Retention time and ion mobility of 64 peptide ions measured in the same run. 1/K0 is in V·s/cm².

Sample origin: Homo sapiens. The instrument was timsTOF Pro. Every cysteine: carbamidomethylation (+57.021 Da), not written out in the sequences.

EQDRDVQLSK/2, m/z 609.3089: 16.6 min, 1/K0 0.915
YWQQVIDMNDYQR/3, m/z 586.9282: 63.9 min, 1/K0 0.885
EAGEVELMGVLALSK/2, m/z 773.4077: 84.5 min, 1/K0 1.030
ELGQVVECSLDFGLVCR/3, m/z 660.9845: 86.4 min, 1/K0 0.915
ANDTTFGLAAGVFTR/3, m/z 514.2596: 72.8 min, 1/K0 0.849
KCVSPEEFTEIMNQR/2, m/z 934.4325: 57.1 min, 1/K0 1.122
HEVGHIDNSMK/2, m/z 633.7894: 14.9 min, 1/K0 0.922
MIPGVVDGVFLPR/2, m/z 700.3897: 80.6 min, 1/K0 1.000
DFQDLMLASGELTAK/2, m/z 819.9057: 82.7 min, 1/K0 1.067
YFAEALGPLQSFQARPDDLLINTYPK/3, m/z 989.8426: 92.8 min, 1/K0 1.052
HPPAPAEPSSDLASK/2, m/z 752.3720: 27.5 min, 1/K0 1.007
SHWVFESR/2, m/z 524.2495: 33.5 min, 1/K0 0.870
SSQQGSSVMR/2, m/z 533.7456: 8.4 min, 1/K0 0.835
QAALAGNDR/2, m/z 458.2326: 7.2 min, 1/K0 0.798
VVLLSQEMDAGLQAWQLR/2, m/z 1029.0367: 92.5 min, 1/K0 1.214
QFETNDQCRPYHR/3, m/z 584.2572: 20.5 min, 1/K0 0.813
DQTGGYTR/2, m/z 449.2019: 9.0 min, 1/K0 0.791
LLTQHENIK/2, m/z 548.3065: 21.1 min, 1/K0 0.905
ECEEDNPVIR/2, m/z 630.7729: 30.2 min, 1/K0 0.920
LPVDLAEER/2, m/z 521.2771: 45.1 min, 1/K0 0.874
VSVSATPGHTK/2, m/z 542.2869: 15.2 min, 1/K0 0.883
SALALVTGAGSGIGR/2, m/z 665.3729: 59.1 min, 1/K0 0.952
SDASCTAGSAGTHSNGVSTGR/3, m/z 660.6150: 17.9 min, 1/K0 0.841
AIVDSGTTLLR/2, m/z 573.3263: 51.5 min, 1/K0 0.901
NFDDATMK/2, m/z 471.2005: 27.0 min, 1/K0 0.810
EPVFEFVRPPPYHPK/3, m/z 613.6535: 56.4 min, 1/K0 0.833
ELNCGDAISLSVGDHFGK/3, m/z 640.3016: 59.2 min, 1/K0 0.965
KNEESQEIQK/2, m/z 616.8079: 0.4 min, 1/K0 0.908
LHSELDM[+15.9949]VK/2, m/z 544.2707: 15.1 min, 1/K0 0.866
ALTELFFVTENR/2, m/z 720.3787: 80.0 min, 1/K0 0.995
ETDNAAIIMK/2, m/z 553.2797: 36.8 min, 1/K0 0.882
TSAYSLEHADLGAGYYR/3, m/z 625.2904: 50.9 min, 1/K0 0.927
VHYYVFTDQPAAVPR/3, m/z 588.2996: 53.5 min, 1/K0 0.917
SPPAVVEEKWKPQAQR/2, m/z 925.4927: 73.0 min, 1/K0 1.164
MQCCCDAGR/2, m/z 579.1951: 10.0 min, 1/K0 0.857
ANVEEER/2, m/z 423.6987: 1.2 min, 1/K0 0.763
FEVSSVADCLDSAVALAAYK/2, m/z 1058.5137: 93.1 min, 1/K0 1.203
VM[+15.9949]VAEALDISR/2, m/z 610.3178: 51.7 min, 1/K0 0.917
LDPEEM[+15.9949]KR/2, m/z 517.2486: 11.0 min, 1/K0 0.847
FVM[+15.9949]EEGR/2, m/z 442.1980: 17.4 min, 1/K0 0.783
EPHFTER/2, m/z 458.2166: 15.1 min, 1/K0 0.809
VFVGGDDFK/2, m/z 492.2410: 42.8 min, 1/K0 0.844
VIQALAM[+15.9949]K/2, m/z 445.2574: 27.8 min, 1/K0 0.809
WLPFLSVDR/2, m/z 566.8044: 82.0 min, 1/K0 0.873
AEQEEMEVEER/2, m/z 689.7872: 28.1 min, 1/K0 0.954
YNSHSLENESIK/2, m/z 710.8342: 26.3 min, 1/K0 0.974
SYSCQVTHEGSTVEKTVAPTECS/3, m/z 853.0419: 41.0 min, 1/K0 0.962
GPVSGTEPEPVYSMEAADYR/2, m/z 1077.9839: 58.4 min, 1/K0 1.187
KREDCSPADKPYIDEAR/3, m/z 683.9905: 23.4 min, 1/K0 0.866
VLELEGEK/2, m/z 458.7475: 33.0 min, 1/K0 0.822
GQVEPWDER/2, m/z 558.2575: 36.3 min, 1/K0 0.884
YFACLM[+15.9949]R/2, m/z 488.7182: 38.6 min, 1/K0 0.837
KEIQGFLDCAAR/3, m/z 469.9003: 41.3 min, 1/K0 0.783
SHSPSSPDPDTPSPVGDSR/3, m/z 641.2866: 28.8 min, 1/K0 0.808
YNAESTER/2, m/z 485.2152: 7.5 min, 1/K0 0.820
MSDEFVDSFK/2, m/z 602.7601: 55.5 min, 1/K0 0.960
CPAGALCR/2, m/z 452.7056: 18.9 min, 1/K0 0.795
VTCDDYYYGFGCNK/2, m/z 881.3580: 50.3 min, 1/K0 1.080
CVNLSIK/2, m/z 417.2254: 34.0 min, 1/K0 0.778
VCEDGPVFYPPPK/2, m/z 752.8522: 50.4 min, 1/K0 1.012
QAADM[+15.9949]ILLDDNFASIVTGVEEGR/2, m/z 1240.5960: 100.0 min, 1/K0 1.319
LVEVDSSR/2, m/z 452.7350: 23.3 min, 1/K0 0.825
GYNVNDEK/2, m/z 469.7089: 14.5 min, 1/K0 0.810
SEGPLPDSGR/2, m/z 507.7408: 25.8 min, 1/K0 0.812